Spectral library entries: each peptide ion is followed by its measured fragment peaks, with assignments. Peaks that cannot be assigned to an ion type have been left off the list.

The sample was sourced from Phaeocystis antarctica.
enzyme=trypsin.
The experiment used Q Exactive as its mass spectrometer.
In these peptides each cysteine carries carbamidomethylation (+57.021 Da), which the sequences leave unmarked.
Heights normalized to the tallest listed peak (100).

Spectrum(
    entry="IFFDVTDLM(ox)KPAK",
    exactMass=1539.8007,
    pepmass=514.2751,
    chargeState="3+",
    ms2=[(120.081,100,"F immonium"),(129.102,33,"y1-H2O"),(130.086,11,"y1-NH3"),(147.113,16,"y1"),(200.139,2,"y2-H2O"),(201.123,15,"y2-NH3"),(218.150,5,"y2"),(233.165,21,"a2"),(261.159,5,"b2"),(312.155,2,"internal-TDL-H2O"),(315.203,9,"y3"),(330.165,3,"internal-TDL"),(410.171,5,"internal-FFD"),(443.298,5,"y4"),(460.247,2,"y8^2"),(477.200,2,"internal-TDLM(ox)"),(818.439,3,"y7"),(819.445,3,"y7 iso1"),(855.489,4,"y8-CH4SO"),(919.492,7,"y8")]
)
How sure: high

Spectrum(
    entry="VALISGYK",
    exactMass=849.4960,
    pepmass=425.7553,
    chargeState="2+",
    ms2=[(60.045,4,"S immonium"),(72.081,91,"V immonium"),(84.081,23,"K-NH3 immonium"),(86.097,100,"L/I immonium"),(129.102,32,"y1-H2O"),(130.086,7,"y1-NH3"),(136.076,24,"Y immonium"),(143.118,26,"a2"),(147.113,11,"y1"),(157.134,8,"internal-AL-CO"),(171.113,15,"b2"),(173.127,1,"internal-IS-CO"),(183.112,2,"internal-IS-H2O"),(185.128,4,"internal-AL"),(201.123,7,"internal-IS"),(310.174,1,"y2"),(367.197,2,"y3"),(454.231,9,"y4"),(567.313,2,"y5"),(680.395,5,"y6"),(751.429,2,"y7")]
)
How sure: high